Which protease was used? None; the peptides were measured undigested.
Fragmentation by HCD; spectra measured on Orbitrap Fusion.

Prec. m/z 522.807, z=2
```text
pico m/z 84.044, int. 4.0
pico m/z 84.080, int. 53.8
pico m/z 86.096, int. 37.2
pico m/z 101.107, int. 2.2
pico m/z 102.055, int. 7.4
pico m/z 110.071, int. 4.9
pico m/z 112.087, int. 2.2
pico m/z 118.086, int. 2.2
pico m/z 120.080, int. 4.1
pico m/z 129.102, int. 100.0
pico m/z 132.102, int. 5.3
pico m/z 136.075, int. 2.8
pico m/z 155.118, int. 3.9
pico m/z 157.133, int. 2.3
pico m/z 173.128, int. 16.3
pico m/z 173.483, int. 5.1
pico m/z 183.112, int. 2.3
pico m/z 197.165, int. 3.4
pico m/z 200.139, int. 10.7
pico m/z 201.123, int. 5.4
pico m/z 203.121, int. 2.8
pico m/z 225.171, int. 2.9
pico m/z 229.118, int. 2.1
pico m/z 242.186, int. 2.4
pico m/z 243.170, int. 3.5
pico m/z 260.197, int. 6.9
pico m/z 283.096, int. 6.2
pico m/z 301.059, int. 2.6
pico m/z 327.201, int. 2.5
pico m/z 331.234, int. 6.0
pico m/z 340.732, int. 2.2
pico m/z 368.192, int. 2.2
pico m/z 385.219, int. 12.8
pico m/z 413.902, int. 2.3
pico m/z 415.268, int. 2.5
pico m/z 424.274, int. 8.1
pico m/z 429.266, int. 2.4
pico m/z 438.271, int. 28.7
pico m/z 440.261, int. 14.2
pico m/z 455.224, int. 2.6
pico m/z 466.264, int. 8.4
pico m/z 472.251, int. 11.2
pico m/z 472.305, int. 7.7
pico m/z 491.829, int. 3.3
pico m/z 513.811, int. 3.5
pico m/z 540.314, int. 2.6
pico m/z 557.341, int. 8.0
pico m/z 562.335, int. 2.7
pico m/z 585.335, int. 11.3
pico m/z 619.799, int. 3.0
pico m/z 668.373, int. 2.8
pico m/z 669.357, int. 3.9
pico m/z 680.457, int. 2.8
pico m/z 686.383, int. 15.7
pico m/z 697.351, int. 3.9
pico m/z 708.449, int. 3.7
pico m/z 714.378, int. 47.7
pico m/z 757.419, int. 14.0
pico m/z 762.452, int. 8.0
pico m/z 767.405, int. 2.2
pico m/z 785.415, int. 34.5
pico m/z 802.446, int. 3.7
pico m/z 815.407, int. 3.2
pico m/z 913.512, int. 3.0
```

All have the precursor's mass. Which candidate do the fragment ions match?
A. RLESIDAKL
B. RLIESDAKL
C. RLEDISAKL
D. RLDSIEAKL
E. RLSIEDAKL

The answer is RLDSIEAKL, option D. Matching b and y ions: 6 for A, 6 for B, 6 for C, 9 for D and 6 for E.

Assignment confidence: very high, 99%
Fragment annotation:
| m/z | ion |
|---|---|
| 84.08 | imm K-NH3 |
| 714.38 | b(6) |
| 86.10 | imm L/I |
| 785.42 | b(7) |
| 686.38 | a(6) |
| 757.42 | a(7) |
| 385.22 | b(3) |
| 585.34 | b(5) |
| 472.25 | b(4) |
| 557.34 | a(5) |
| 102.06 | imm E |
| 260.20 | y(2) |
| 331.23 | y(3) |
| 132.10 | y(1) |
| 84.04 | imm E-H2O |
| 697.35 | b(6)-NH3 |
| 243.17 | y(2)-NH3 |
| 913.51 | b(8) |
| 455.22 | b(4)-NH3 |
| 242.19 | y(2)-H2O |
| 101.11 | imm K |
| 767.41 | b(7)-H2O |
| 112.09 | imm R-NH3 |
| 368.19 | b(3)-NH3 |